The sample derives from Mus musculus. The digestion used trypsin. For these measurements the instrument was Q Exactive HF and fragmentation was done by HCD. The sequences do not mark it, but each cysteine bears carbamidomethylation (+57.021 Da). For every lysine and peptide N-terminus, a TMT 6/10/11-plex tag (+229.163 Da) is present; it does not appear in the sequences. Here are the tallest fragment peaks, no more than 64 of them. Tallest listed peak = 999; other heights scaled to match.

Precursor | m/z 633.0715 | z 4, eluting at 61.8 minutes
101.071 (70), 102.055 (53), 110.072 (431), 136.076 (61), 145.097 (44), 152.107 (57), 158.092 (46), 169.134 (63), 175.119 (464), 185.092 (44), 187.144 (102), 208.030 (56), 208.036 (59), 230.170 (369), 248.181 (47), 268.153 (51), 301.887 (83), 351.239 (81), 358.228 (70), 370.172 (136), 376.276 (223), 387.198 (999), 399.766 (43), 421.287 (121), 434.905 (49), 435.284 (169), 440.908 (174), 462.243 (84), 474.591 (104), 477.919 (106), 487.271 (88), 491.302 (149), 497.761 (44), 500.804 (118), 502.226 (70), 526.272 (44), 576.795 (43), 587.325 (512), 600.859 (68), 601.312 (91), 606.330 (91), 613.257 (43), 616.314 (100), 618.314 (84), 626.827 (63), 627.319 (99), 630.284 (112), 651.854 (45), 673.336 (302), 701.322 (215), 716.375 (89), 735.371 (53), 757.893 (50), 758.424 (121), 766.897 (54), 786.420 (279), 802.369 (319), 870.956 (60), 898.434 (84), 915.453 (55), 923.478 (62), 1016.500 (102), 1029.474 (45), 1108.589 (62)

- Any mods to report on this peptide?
  Yes, this peptide carries oxidation on M10.

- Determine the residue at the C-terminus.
  Arginine, symbol R.

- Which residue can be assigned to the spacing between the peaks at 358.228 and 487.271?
  The gap amounts to 129.043; the matching residue is glutamate (E) at residue mass 129.043.

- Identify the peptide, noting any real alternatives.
  QEEGLHAGTM[Oxidation]LTTLTAQDPDR
Est. probability: 0.90

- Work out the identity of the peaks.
  101.071 (Q immonium), 102.055 (E immonium), 110.072 (H immonium), 158.092 (y1-17), 175.119 (y1), 230.170 (cleaved tag), 358.228 (b1), 370.172 (y3-17), 387.198 (y3), 462.243 (b6^2), 487.271 (b2), 497.761 (b7^2), 502.226 (y4), 526.272 (b8^2), 576.795 (b9^2), 613.257 (y5-17), 616.314 (b3), 630.284 (y5), 673.336 (b4), 701.322 (y6), 758.424 (a5), 786.420 (b5), 802.369 (y7), 898.434 (y8-17), 915.453 (y8), 923.478 (b6), 1016.500 (y9)

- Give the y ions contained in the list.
  y1, y3, y4, y5, y6, y7, y8 and y9.